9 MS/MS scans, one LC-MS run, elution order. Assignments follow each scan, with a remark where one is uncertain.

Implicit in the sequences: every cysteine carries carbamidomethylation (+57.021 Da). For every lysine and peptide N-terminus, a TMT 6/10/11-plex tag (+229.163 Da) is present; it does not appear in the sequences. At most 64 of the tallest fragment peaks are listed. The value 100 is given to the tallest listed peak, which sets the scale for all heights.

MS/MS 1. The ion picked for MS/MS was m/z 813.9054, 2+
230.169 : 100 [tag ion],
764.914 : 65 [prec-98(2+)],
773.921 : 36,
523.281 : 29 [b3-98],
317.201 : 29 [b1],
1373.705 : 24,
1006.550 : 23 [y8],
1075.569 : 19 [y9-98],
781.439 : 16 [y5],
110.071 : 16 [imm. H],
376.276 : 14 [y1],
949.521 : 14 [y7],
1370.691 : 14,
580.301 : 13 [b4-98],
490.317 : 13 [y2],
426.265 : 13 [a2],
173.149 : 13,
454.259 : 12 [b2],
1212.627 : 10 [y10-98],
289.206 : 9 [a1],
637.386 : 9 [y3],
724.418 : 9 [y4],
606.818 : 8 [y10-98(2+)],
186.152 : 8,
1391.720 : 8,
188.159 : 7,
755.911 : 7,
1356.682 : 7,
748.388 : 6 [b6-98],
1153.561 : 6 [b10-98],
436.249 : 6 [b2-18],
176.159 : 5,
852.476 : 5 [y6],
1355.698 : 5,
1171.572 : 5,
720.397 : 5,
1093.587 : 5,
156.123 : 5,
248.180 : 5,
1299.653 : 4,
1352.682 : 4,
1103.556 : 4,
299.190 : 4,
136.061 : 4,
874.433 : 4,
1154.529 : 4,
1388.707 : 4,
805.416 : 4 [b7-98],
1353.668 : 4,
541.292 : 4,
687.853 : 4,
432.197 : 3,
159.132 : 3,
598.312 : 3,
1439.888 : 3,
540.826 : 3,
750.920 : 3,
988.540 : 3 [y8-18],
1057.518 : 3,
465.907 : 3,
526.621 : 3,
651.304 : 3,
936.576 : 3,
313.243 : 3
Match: SHS(ph)GPAGSFNK
Confidence: 99%
Other contenders: none
Elemental formula: C62[13C]8H110N17[15N]2O23P
Theoretical neutral mass: 1625.7969 Da
Precursor error: -0.4 ppm
Organism: Homo sapiens

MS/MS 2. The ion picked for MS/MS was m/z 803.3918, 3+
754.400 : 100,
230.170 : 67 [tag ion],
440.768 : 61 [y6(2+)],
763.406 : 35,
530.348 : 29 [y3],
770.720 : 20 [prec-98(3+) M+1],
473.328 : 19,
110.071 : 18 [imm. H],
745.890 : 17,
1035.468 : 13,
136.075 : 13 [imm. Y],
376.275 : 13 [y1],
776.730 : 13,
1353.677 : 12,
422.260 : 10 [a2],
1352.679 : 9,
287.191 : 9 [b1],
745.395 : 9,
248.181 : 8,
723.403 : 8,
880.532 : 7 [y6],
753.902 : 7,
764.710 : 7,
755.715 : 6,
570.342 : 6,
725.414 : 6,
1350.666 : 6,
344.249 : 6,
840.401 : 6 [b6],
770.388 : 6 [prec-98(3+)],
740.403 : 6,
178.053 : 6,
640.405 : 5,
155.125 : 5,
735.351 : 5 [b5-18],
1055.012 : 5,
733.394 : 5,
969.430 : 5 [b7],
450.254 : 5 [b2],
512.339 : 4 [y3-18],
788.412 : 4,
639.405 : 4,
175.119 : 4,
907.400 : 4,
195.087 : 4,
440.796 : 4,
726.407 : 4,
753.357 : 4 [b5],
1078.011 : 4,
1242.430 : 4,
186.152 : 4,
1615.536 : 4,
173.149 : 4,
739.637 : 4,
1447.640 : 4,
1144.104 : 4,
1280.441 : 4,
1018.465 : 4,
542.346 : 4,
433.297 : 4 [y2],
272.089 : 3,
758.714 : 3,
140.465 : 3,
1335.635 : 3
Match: GYTSDSEVY(ph)TDHGRPGK selected as M+1
Confidence: 75%
Other contenders: GYTSDSEVYT(ph)DHGRPGK selected as M+1 15%
Organism: Homo sapiens

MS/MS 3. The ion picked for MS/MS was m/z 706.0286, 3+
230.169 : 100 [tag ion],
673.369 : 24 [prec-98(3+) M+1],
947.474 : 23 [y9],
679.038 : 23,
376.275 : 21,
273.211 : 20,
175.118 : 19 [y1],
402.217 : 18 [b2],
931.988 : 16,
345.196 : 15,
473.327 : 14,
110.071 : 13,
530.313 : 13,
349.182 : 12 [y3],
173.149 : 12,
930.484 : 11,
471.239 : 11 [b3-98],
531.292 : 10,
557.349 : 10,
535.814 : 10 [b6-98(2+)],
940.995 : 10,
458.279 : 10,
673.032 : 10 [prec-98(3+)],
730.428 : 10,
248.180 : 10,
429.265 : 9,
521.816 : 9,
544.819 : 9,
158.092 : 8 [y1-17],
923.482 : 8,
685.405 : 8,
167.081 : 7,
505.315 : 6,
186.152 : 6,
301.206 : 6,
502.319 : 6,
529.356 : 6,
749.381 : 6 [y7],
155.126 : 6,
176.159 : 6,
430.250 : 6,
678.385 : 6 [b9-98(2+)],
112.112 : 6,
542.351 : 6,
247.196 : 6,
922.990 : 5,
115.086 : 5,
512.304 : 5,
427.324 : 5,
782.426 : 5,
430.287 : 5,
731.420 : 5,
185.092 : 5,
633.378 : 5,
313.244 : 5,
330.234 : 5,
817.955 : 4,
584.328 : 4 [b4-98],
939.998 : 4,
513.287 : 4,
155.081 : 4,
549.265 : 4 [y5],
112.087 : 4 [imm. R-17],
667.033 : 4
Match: GDS(ph)LKEPTSIAESSR selected as M+1
Confidence: 85%
Other contenders: anything else 15%
Elemental formula: C80[13C]8H150N21[15N]2O34P
Theoretical neutral mass: 2114.0662 Da
Organism: Homo sapiens

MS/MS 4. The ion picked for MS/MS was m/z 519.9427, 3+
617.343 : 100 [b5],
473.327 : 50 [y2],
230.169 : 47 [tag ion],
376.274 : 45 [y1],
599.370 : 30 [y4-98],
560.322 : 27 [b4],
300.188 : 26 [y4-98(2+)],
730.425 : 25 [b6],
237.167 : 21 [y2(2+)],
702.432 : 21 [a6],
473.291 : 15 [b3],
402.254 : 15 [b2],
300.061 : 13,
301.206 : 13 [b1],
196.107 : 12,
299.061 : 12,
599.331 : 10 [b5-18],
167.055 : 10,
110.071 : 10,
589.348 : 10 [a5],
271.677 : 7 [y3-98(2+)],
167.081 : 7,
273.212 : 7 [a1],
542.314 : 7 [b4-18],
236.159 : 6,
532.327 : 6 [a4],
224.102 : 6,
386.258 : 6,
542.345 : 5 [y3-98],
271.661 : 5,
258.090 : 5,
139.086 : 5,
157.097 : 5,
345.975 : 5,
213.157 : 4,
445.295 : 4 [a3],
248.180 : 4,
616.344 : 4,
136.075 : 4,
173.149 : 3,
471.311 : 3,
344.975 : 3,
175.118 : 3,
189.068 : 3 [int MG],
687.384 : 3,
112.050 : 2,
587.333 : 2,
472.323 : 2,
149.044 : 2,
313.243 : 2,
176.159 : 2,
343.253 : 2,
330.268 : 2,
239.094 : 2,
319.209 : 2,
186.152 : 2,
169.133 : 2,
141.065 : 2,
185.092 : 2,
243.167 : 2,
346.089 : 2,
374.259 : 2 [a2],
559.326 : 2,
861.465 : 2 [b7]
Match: ATASGIMGS(ph)PK
Confidence: 99%
Other contenders: none
Elemental formula: C58[13C]8H115N14[15N]2O22PS
Theoretical neutral mass: 1556.8039 Da
Precursor error: +1.5 ppm
Organism: Homo sapiens

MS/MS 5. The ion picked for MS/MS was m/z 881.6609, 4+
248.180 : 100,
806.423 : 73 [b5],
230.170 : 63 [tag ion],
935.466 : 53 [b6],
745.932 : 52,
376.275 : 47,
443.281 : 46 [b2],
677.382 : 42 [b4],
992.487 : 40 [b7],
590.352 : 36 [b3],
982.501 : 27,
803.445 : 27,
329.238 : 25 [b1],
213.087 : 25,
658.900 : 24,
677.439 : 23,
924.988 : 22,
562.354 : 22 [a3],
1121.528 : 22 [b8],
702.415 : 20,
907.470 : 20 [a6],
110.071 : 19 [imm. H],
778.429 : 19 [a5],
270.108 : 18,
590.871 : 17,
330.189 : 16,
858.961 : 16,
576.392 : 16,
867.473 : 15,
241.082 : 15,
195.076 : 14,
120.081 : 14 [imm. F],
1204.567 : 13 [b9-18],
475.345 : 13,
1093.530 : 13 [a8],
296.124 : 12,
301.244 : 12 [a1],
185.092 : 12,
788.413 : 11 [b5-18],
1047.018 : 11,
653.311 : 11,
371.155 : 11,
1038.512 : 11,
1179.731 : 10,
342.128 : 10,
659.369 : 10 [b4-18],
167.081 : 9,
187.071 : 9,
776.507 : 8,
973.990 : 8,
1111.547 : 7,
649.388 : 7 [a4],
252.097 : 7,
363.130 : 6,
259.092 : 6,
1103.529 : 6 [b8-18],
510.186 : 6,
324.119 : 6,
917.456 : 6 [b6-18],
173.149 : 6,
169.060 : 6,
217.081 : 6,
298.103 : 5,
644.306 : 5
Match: VNFSEEGETEEDDQDSSHS(ph)SVTTVKAR selected as M+2
Confidence: 15%
Other contenders: VNFSEEGETEEDDQDS(ph)SHSSVTTVKAR selected as M+2 15%; VNFSEEGETEEDDQDSSHSS(ph)VTTVKAR selected as M+2 15%; VNFSEEGETEEDDQDSS(ph)HSSVTTVKAR selected as M+2 15%; anything else 40%

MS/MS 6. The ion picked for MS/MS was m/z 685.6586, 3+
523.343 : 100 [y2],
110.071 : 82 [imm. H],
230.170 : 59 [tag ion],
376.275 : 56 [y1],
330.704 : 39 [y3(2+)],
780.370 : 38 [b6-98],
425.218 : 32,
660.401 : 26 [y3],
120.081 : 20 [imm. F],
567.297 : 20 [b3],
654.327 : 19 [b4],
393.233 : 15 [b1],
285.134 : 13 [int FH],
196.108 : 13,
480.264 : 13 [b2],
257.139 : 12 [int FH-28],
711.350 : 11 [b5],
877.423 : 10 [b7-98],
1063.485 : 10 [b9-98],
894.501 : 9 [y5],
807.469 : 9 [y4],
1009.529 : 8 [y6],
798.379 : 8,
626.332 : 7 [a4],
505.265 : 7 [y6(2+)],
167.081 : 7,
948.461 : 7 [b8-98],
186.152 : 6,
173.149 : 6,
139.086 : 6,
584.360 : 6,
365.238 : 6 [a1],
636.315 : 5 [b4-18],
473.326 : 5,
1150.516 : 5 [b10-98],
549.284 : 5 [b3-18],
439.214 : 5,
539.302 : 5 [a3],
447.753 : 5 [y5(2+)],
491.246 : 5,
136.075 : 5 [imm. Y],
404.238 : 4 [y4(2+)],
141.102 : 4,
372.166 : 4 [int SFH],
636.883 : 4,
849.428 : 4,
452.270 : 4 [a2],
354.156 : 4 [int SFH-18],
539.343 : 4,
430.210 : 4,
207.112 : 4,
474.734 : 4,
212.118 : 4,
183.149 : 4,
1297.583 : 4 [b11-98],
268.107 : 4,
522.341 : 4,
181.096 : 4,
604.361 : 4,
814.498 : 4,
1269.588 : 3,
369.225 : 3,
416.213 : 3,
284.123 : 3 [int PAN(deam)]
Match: YSSSGS(ph)PAN(deam)SFHFK
Confidence: 90%
Other contenders: none
Elemental formula: C84[13C]8H134N19[15N]2O30P
Theoretical neutral mass: 2053.9552 Da
Precursor error: -0.6 ppm
Organism: Homo sapiens

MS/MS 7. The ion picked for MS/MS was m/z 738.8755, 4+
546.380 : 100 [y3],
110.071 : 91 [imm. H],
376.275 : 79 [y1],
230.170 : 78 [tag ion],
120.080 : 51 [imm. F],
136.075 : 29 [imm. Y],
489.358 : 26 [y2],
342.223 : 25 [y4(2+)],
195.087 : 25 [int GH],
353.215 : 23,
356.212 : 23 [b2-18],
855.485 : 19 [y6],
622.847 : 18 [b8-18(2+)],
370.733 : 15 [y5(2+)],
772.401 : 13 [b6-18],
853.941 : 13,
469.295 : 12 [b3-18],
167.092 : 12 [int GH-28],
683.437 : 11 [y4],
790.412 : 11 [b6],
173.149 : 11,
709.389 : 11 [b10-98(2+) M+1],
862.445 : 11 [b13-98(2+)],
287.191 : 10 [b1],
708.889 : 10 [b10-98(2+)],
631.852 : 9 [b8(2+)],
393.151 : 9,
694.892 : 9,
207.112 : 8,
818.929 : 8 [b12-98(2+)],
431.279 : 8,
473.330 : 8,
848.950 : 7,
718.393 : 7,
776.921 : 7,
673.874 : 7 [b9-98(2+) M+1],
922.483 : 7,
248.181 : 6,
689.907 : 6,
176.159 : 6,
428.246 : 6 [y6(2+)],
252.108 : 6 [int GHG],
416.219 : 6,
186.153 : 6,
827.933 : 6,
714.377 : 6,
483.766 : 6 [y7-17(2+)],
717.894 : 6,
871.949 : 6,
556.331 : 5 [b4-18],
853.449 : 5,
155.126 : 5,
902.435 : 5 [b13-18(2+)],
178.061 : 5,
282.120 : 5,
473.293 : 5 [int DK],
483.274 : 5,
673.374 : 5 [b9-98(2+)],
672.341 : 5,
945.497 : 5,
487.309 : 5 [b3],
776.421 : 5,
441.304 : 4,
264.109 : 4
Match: GSLSTDKDT(ph)AYGSFQN(deam)GHGIK selected as M+1
Confidence: 90%
Other contenders: none
Elemental formula: C117[13C]12H203N29[15N]3O44P
Theoretical neutral mass: 2950.4682 Da
Organism: Homo sapiens

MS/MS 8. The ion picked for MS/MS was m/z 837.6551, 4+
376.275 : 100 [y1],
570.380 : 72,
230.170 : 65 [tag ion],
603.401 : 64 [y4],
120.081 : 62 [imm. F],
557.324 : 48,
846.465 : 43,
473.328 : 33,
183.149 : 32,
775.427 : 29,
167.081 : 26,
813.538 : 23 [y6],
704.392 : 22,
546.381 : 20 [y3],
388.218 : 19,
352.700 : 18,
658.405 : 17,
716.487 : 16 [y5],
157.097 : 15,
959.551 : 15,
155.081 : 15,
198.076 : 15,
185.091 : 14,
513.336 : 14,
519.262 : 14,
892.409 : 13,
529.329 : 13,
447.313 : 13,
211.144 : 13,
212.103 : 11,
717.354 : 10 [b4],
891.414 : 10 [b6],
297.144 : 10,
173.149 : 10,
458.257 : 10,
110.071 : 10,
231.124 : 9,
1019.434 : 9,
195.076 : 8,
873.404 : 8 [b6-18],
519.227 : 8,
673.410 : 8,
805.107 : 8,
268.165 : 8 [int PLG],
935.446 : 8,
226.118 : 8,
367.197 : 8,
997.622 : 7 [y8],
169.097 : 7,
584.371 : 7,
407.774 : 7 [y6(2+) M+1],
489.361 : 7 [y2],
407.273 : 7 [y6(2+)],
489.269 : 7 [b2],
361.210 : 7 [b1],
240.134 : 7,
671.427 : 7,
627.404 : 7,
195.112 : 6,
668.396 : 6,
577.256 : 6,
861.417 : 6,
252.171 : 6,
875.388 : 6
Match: MQNNSSPSIS(ph)PNTSFTSDGSPSPLGGIK selected as M+2
Confidence: 25%
Other contenders: MQNNSS(ph)PSISPNTSFTSDGSPSPLGGIK selected as M+2 15%; MQNNSSPS(ph)ISPNTSFTSDGSPSPLGGIK selected as M+2 15%; MQNNSSPSISPNTSFTSDGS(ph)PSPLGGIK selected as M+2 10%; anything else 35%

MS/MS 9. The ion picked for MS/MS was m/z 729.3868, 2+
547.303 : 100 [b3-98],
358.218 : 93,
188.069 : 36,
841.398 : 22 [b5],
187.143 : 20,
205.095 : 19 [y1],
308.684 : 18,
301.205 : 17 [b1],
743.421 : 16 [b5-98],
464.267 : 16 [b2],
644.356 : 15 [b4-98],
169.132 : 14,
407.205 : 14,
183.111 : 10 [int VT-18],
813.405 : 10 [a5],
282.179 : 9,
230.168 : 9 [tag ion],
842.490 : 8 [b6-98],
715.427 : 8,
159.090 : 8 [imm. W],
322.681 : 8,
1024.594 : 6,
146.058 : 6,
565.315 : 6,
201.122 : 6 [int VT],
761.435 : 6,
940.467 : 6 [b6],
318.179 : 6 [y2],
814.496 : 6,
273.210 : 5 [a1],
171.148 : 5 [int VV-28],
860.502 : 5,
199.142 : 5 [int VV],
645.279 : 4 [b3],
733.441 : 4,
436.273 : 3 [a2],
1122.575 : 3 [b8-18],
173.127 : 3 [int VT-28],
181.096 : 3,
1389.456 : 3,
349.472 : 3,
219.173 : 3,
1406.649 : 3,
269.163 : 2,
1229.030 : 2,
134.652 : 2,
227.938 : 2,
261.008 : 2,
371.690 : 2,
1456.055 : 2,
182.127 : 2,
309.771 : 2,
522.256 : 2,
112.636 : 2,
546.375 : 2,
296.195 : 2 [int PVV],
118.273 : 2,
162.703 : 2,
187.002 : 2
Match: AYT(ph)PVVVTLW
Confidence: 99%
Other contenders: none
Elemental formula: C65[13C]4H106N12[15N]O19P
Theoretical neutral mass: 1456.7570 Da
Precursor error: +1.4 ppm
Organism: Homo sapiens

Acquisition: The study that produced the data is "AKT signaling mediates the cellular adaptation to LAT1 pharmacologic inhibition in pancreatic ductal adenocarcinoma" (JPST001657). In terms of species, the sample is from Homo sapiens. Enzyme: trypsin. Instrument | Q Exactive.